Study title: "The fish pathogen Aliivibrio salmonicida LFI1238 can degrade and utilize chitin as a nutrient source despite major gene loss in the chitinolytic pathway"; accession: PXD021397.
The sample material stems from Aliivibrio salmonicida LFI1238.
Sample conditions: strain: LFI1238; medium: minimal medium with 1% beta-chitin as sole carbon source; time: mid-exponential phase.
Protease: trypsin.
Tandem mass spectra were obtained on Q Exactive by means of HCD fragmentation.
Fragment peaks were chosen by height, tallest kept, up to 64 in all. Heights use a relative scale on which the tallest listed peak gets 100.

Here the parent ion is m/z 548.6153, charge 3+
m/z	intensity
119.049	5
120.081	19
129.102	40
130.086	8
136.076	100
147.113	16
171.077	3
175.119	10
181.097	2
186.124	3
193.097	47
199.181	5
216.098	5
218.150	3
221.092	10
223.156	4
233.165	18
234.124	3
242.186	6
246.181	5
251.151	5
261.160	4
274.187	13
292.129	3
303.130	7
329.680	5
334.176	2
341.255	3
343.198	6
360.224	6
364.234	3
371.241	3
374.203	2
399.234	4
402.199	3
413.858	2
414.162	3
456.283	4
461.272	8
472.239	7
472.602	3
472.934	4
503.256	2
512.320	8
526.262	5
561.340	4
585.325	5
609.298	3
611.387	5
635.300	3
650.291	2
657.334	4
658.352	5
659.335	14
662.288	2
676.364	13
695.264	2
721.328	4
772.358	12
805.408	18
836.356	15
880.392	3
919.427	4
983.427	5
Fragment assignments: 129.102 [y1-H2O+] | 130.086 [y1-NH3+] | 136.076 [imm Y] | 147.113 [y1+] | 193.097 [a2+] | 216.098 [int(QS)] | 221.092 [b2+] | 242.186 [int(IK)] | 246.181 [y2+] | 292.129 [int(YQ)] | 303.130 [int(STN)] | 329.680 [b6-H2O++] | 334.176 [b3+] | 341.255 [int(IKV)] | 343.198 [y3-NH3+] | 360.224 [y3+] | 402.199 [int(STNV)] | 456.283 [int(IKVD)] | 461.272 [y4+] | 472.239 [int(KVDE)] | 561.340 [b5+] | 658.352 [b6-H2O+] | 659.335 [b6-NH3+] | 676.364 [b6+] | 805.408 [b7+]
Candidate sequences: {"GYIKVDEYQSTNVK": 0.99}
Mods: none
Elemental formula: C73H114N18O25
Calculated monoisotopic mass: 1642.8203 Da
Cleavages seen: 9 of 13
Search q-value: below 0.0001
Protein match: Glutathione reductase (gor, B6EP79)
Species: Aliivibrio salmonicida